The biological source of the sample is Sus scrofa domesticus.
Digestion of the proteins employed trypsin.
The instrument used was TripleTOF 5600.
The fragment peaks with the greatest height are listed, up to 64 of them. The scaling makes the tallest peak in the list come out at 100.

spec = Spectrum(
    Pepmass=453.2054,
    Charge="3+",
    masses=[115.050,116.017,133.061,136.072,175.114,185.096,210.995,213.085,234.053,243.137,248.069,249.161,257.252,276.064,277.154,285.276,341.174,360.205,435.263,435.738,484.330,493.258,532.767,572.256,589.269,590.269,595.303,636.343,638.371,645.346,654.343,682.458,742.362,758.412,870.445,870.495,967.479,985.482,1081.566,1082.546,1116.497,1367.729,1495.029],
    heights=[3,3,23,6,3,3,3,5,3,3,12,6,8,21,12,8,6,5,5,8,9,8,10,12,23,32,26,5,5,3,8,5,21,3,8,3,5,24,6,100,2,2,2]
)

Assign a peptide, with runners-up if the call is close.
DC[Carbamidomethyl]PDKFC[Carbamidomethyl]LFR
ID confidence: 0.99
Competing matches: none in contention

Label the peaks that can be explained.
internal-PD (213.085), a_2 (248.069), b_2 (276.064), y_3 (435.263), y_6++ (435.738), y_7++ (493.258), y_8-H2O++ (532.767), y_4 (595.303), y_5 (742.362), y_7-H2O (967.479), y_7 (985.482), y_8 (1082.546)